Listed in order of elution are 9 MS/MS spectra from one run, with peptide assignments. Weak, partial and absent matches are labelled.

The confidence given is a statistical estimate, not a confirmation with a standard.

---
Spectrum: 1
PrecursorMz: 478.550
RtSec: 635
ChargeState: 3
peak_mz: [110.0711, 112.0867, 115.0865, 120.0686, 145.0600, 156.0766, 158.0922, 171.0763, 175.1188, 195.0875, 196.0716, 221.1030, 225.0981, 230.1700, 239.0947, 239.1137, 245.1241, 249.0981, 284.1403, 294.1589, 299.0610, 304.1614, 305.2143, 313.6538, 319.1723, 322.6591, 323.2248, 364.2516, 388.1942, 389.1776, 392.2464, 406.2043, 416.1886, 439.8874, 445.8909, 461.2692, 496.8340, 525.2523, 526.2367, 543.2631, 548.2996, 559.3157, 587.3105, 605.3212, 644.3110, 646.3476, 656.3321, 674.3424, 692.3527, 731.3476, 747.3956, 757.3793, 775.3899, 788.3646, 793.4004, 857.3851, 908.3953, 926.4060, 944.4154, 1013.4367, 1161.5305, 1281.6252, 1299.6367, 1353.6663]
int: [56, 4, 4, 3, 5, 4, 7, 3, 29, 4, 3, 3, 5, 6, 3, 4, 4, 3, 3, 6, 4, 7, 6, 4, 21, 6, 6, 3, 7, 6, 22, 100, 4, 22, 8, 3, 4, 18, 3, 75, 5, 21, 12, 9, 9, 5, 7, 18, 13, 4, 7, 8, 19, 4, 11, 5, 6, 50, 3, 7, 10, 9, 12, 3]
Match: [TMTpro]-SSS[Phospho]GSTHSGSR
Match probability: 60%
Alternative assignments: [TMTpro]-SS[Phospho]SGSTHSGSR (confidence 35%)
These differ only in where the modification sits.
Taxon: Mus musculus
Peak annotations, assuming the first:
ion	m/z
immonium H	110.07
immonium R-NH3	112.09
internal GS	145.06
y(1)-NH3	158.09
y(1)	175.12
internal TH-H2O	221.10
internal HS	225.10
internal TH	239.11
y(2)-NH3	245.12
intact tag	305.21
y(6)-H2O²⁺	313.65
y(3)	319.17
y(6)²⁺	322.66
a(1)	364.25
y(4)-H2O	388.19
y(4)-NH3	389.18
b(1)	392.25
y(4)	406.20
precursor-H3PO4³⁺	445.89
b(2)-H2O	461.27
y(5)-H2O	525.25
y(5)-NH3	526.24
y(5)	543.26
b(3)-H3PO4	548.30
b(4)-H3PO4	605.32
y(6)	644.31
b(5)-H3PO4	692.35
y(7)	731.35
y(8)	788.36
b(6)-H3PO4	793.40
y(9)-H3PO4	857.39
y(10)-H3PO4	944.42

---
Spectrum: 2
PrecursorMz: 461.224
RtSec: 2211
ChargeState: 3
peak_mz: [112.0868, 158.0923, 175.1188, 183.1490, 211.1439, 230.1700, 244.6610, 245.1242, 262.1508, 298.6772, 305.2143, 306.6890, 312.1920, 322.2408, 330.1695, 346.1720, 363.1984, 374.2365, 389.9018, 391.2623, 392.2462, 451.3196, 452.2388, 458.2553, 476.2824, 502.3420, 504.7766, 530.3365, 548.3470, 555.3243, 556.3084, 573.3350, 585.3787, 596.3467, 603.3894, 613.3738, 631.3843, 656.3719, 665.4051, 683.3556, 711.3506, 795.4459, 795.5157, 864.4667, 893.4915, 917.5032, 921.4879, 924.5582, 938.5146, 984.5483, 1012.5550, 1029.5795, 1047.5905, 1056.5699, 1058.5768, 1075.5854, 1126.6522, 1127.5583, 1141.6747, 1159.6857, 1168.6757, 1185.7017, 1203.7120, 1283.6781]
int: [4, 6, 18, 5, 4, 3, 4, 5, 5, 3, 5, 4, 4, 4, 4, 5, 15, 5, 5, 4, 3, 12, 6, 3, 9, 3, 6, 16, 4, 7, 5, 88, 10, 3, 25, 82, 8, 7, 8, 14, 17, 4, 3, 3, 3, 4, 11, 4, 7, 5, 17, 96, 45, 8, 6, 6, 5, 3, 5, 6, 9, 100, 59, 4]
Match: [TMTpro]-S[Phospho]RT[Phospho]PLTSR
Match probability: 99%
Cleavages seen: 5 of 7; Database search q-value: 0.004; Taxon: Mus musculus; Stretches of unproven order: S1-T3
Peak annotations:
ion	m/z
immonium R-NH3	112.09
y(1)-NH3	158.09
y(1)	175.12
y(2)-NH3	245.12
y(2)	262.15
intact tag	305.21
internal PLT	312.19
y(3)-NH3	346.17
y(3)	363.20
y(4)	476.28
b(2)-H3PO4	530.34
y(5)-H2O	555.32
y(5)-NH3	556.31
y(5)	573.34
y(6)-H3PO4	656.37
b(3)-H3PO4	711.35
b(5)-H3PO4	921.49

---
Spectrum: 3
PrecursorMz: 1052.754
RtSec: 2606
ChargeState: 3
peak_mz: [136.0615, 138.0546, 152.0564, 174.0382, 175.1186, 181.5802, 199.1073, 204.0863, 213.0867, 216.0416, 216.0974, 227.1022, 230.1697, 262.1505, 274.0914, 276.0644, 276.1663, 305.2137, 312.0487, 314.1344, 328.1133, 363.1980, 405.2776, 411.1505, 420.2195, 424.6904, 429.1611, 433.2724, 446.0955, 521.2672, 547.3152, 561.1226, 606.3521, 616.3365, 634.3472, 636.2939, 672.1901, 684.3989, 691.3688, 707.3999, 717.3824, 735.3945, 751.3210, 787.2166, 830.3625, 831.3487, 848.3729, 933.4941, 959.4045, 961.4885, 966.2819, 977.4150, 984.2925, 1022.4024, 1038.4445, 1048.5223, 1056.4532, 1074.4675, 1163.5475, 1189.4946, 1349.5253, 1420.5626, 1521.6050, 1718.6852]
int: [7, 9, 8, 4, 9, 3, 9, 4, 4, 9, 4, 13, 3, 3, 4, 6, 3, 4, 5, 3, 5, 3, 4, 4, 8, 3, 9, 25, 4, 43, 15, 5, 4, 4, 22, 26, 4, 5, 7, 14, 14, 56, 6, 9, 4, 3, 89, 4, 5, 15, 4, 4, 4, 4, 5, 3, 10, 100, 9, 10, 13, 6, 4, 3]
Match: [TMTpro]-QNSTPESDY[Phospho]DNTAC[Carbamidomethyl]DPEPDDTGSTR
Match probability: 95%
Cleavages seen: 21 of 24; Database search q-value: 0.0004; Taxon: Mus musculus; Stretches of unproven order: P5-E6, Y9-D10, N11-T12
Peak annotations:
ion	m/z
y(1)	175.12
internal TP	199.11
internal DP	213.09
immonium Y(ph)	216.04
internal NT	216.10
internal PE	227.10
internal C[Carbamidomethyl]D	276.06
y(2)	276.17
intact tag	305.21
internal PES	314.13
internal PDD	328.11
y(3)	363.20
a(1)	405.28
y(4)	420.22
y(8)²⁺	424.69
internal PESD	429.16
b(1)	433.27
internal SDY[Phospho]	446.10
y(5)	521.27
b(2)	547.32
internal SDY[Phospho]D	561.12
a(3)	606.35
b(3)-H2O	616.34
b(3)	634.35
y(6)	636.29
internal PESDY[Phospho]	672.19
a(4)	707.40
b(4)-H2O	717.38
b(4)	735.39
y(7)	751.32
internal PESDY[Phospho]D	787.22
y(8)-H2O	830.36
y(8)-NH3	831.35
y(8)	848.37
a(6)	933.49
y(9)-H2O	959.40
b(6)	961.49
y(9)	977.42
b(7)	1048.52
y(10)-H2O	1056.45
y(10)	1074.47
b(8)	1163.55
y(11)	1189.49
y(12)	1349.53
y(13)	1420.56
b(10)	1521.61
b(12)-H2O	1718.69

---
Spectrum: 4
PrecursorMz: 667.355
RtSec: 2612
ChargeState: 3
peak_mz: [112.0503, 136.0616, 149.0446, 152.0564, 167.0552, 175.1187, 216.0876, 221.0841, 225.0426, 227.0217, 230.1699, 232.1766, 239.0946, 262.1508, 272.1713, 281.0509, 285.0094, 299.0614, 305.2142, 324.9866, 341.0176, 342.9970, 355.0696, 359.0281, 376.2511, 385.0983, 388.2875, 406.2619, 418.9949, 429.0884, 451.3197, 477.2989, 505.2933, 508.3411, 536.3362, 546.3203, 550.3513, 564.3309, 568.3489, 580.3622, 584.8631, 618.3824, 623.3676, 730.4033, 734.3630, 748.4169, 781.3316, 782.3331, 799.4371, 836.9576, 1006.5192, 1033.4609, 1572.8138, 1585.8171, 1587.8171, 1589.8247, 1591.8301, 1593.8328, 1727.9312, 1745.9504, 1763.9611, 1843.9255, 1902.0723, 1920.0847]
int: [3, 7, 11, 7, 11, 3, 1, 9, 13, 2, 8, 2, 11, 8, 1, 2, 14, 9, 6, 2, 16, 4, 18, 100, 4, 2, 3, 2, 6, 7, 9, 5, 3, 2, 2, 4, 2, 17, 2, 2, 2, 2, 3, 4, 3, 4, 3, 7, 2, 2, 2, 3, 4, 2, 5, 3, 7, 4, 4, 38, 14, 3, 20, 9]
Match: [TMTpro]-AEGGDS[Phospho]SK[TMTpro]EK[TMTpro]
Match probability: 85%
Cleavages seen: 6 of 9; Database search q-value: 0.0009; Taxon: Mus musculus; Stretches of unproven order: G3-D5, S7-K8
Peak annotations:
ion	m/z
intact tag	305.21
b(1)	376.25
y(1)	451.32
a(2)	477.30
b(2)	505.29
y(4)²⁺	550.35
y(2)	580.36
y(5)-H3PO4²⁺	584.86
b(5)	734.36

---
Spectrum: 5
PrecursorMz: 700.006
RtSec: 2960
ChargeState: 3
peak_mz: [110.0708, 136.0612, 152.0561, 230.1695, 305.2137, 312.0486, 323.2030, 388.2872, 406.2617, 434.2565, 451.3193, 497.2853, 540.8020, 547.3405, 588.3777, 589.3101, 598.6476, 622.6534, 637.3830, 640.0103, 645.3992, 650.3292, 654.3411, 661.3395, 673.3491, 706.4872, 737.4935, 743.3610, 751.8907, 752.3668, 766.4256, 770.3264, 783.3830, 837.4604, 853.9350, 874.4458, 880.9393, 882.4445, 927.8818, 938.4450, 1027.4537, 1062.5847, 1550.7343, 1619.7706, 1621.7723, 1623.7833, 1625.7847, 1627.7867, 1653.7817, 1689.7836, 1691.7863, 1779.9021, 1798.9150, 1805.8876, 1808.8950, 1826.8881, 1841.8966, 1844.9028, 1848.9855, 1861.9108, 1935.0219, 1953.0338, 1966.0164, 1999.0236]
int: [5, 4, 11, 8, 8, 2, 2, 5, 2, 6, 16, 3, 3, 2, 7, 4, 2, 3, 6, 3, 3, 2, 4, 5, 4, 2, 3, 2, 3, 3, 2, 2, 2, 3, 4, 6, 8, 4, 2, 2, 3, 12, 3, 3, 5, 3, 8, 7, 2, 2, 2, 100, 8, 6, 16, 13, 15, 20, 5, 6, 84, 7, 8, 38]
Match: [TMTpro]-ELM[Oxidation]EDS[Phospho]RAEGEK[TMTpro]
Match probability: 90%
Cleavages seen: 8 of 11; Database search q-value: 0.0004; Taxon: Mus musculus; Stretches of unproven order: M3-D5, G10-E11
Peak annotations:
ion	m/z
intact tag	305.21
a(1)	406.26
b(1)	434.26
y(1)	451.32
y(6)²⁺	497.29
b(2)	547.34
y(8)-H3PO4²⁺	589.31
y(3)	637.38
y(4)	766.43
y(5)	837.46
b(5)-CH4SO	874.45
b(5)	938.45
y(7)-H3PO4	1062.58

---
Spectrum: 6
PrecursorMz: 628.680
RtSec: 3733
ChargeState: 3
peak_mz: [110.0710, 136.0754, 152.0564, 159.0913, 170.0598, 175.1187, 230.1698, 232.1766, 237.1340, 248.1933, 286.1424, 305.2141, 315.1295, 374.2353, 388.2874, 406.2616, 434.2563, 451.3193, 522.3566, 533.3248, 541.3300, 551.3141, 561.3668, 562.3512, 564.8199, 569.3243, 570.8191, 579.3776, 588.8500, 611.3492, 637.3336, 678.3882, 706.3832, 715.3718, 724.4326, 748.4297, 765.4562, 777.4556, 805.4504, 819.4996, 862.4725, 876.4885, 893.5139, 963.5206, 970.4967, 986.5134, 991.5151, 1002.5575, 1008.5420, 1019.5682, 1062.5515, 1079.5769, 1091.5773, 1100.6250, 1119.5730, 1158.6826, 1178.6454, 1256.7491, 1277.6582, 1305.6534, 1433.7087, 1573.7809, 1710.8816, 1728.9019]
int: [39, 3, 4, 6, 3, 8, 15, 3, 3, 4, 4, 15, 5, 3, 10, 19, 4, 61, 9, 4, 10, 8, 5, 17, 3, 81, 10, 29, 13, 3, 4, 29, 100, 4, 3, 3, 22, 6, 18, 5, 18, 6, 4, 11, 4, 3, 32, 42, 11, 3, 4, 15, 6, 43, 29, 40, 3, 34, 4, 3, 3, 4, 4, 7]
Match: [TMTpro]-TYHVGEQWQK[TMTpro]
Match probability: 99%
Cleavages seen: 9 of 9; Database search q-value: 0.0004; Taxon: Mus musculus; Stretches of unproven order: none
Peak annotations:
ion	m/z
immonium H	110.07
immonium Y	136.08
immonium W	159.09
internal HV	237.13
intact tag	305.21
internal GEQ	315.13
b(1)	406.26
y(1)	451.32
a(2)	541.33
b(2)-H2O	551.31
y(2)-H2O	561.37
y(2)-NH3	562.35
b(2)	569.32
y(2)	579.38
a(3)	678.39
b(3)	706.38
y(3)-NH3	748.43
y(3)	765.46
a(4)	777.46
b(4)	805.45
b(5)	862.47
y(4)-NH3	876.49
y(4)	893.51
a(6)	963.52
b(6)	991.52
y(6)-NH3	1062.55
y(6)	1079.58
a(7)	1091.58
b(7)	1119.57
y(7)	1178.65
a(8)	1277.66
b(8)	1305.65
b(9)	1433.71

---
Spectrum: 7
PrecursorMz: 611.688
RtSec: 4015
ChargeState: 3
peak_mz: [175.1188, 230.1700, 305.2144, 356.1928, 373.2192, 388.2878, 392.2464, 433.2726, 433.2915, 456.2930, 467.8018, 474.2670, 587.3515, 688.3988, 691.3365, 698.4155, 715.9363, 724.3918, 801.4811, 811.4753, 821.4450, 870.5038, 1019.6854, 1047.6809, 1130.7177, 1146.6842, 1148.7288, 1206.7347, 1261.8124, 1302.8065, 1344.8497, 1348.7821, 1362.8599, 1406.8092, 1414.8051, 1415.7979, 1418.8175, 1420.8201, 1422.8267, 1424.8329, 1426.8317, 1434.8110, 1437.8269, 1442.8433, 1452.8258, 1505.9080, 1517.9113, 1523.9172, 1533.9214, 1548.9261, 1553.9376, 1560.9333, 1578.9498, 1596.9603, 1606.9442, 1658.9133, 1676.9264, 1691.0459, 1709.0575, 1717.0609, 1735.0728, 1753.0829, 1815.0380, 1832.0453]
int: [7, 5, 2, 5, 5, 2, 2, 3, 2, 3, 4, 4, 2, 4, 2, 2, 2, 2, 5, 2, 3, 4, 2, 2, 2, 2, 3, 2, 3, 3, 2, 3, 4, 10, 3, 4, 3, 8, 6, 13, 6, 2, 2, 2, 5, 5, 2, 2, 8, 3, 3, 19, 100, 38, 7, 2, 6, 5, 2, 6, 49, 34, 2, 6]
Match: [TMTpro]-QK[TMTpro]S[Phospho]LTLTPTR
Match probability: 99%
Cleavages seen: 8 of 9; Stretches of unproven order: P8-T9
Peak annotations:
ion	m/z
y(1)	175.12
intact tag	305.21
y(3)-NH3	356.19
y(3)	373.22
b(1)	433.27
b(2)²⁺	433.29
b(3)-H3PO4²⁺	467.80
y(4)	474.27
y(5)	587.35
y(6)	688.40
y(7)	801.48
y(8)-H3PO4	870.50
b(4)-H3PO4	1047.68
b(5)-H3PO4	1148.73
b(6)-H3PO4	1261.81
y(9)-H3PO4	1302.81
b(7)-H3PO4	1362.86

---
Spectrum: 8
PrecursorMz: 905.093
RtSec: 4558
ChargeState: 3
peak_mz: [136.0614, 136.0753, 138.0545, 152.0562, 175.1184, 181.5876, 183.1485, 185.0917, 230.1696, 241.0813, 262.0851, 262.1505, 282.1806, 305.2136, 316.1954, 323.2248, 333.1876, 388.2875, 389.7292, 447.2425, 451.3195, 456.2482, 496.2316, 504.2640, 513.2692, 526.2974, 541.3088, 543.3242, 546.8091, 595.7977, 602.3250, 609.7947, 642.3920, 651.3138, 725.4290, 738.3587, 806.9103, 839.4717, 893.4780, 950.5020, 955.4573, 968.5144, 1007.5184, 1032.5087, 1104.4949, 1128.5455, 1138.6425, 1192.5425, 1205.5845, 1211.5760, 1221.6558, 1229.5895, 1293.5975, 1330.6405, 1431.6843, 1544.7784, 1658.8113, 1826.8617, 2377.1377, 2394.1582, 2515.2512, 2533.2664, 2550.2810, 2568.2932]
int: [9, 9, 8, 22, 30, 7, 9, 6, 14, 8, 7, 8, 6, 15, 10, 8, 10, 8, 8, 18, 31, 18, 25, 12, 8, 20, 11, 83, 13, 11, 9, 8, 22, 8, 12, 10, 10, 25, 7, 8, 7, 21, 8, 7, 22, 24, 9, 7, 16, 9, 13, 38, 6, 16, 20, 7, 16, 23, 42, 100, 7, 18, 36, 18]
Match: [TMTpro]-TRS[Phospho]FDNLTTTC[Carbamidomethyl]ENM[Oxidation]VPLASR
Match probability: 55%
Alternative assignments: [TMTpro]-T[Phospho]RSFDNLTTTC[Carbamidomethyl]ENM[Oxidation]VPLASR (confidence 40%)
These differ only in where the modification sits.
Taxon: Mus musculus
Peak annotations, assuming the first:
ion	m/z
y(1)	175.12
y(2)	262.15
internal PLA	282.18
intact tag	305.21
b(3)-H3PO4²⁺	316.20
y(3)	333.19
b(4)-H3PO4²⁺	389.73
b(5)-H3PO4²⁺	447.24
b(5)²⁺	496.23
b(6)-H3PO4²⁺	504.26
y(5)-NH3	526.30
y(5)	543.32
b(7)²⁺	609.79
y(6)	642.39
b(8)-H2O²⁺	651.31
y(7)-CH4SO	725.43
y(8)-CH4SO	839.47
b(5)-H3PO4	893.48
y(9)-CH4SO	968.51
b(6)-H3PO4	1007.52
y(9)	1032.51
y(10)-CH4SO	1128.55
y(10)	1192.54
b(8)-H3PO4	1221.66
y(11)-CH4SO	1229.59
y(11)	1293.60
y(12)-CH4SO	1330.64
y(13)-CH4SO	1431.68
y(14)-CH4SO	1544.78
y(15)-CH4SO	1658.81
b(13)-H3PO4	1826.86

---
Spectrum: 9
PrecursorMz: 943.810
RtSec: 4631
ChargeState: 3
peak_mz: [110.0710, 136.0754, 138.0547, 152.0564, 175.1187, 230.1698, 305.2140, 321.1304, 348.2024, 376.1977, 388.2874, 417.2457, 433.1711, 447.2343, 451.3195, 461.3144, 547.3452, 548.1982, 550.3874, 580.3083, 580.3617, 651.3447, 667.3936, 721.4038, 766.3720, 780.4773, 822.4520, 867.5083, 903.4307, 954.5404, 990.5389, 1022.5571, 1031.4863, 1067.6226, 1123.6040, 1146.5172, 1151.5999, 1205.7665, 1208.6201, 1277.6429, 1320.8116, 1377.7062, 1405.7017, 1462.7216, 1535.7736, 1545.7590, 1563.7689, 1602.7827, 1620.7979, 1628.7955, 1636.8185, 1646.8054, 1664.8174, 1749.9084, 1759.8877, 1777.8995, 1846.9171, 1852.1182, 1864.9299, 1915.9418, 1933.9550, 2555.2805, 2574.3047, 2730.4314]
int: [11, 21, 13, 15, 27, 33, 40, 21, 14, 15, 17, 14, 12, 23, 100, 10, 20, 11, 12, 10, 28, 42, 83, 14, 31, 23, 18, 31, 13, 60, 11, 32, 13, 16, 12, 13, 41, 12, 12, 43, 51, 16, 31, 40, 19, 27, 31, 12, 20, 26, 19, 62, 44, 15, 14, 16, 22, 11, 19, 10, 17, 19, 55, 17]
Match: [TMTpro]-RSPTFEEGS[Phospho]QGTTISSLSEK[TMTpro]
Match probability: 80%
Alternative assignments: [TMTpro]-RSPTFEEGSQGT[Phospho]TISSLSEK[TMTpro] (confidence 10%); [TMTpro]-RSPTFEEGSQGTT[Phospho]ISSLSEK[TMTpro] (confidence 5%)
These differ only in where the modification sits.
Taxon: Mus musculus
Peak annotations, assuming the first:
ion	m/z
intact tag	305.21
y(1)	451.32
b(1)	461.31
y(2)	580.36
y(3)	667.39
y(4)	780.48
y(5)	867.51
y(6)	954.54
b(6)	1022.56
y(7)	1067.62
a(7)	1123.60
b(7)	1151.60
b(8)	1208.62
b(9)-H3PO4	1277.64
b(10)-H3PO4	1405.70
b(11)-H3PO4	1462.72
b(12)-H3PO4	1563.77
b(13)-H3PO4	1664.82
b(14)-H3PO4	1777.90
b(15)-H3PO4	1864.93

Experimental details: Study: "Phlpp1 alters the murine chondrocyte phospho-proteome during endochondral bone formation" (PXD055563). Derived from Mus musculus. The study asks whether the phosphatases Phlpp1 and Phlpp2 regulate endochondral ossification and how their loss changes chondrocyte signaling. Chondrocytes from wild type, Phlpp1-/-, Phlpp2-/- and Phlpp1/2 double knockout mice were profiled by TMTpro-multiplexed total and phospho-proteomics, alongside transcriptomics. Proteins were cut into peptides with trypsin. Acquisition was done on Orbitrap Fusion Lumos.